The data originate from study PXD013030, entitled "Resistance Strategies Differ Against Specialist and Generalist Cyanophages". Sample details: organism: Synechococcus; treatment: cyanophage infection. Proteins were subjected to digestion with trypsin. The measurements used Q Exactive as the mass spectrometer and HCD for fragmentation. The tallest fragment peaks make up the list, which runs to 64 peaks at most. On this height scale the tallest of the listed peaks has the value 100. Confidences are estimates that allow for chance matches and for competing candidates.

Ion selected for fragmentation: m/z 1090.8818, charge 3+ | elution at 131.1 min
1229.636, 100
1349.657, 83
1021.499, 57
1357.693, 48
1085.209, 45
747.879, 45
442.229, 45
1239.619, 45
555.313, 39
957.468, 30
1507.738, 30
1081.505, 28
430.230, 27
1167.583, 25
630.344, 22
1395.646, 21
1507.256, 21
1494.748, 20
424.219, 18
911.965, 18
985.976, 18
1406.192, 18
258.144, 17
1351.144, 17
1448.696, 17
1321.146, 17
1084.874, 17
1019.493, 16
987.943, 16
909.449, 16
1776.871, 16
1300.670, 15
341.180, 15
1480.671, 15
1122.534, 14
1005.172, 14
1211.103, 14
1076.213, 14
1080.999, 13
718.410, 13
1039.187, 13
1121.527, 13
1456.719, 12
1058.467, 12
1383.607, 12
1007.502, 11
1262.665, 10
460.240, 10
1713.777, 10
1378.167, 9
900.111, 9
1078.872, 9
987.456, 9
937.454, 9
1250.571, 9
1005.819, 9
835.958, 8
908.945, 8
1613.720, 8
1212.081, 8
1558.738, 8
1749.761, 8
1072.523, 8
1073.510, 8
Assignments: y6 = 718.410, y9 = 1019.493, y11 = 1229.636, y12 = 1300.670, y13 = 1357.693, y14 = 1494.748, y14 2+ = 747.879, y18 2+ = 911.965, y23 2+ = 1167.583, y24 2+ = 1211.103, y25 2+ = 1239.619, y26 2+ = 1321.146, y27 2+ = 1349.657, y28 2+ = 1406.192, y29 2+ = 1456.719, y30 2+ = 1507.256, b2 = 258.144, b4 = 460.240, b6 = 630.344, b9 = 937.454, b14 = 1448.696, b18 = 1776.871, b19 2+ = 957.468, b20 2+ = 985.976, b21 2+ = 1021.499, b3-H2O = 341.180, b4-H2O = 442.229, b5-H2O = 555.313, precursor-H2O 3+ = 1084.874, precursor-NH3 3+ = 1085.209
Hits:
1) [Carbamidomethyl]-VTTTIGYGSPNKGDTAGVHGAPLGEDETVLTR [less likely]
Measured neutral mass: 3269.624 Da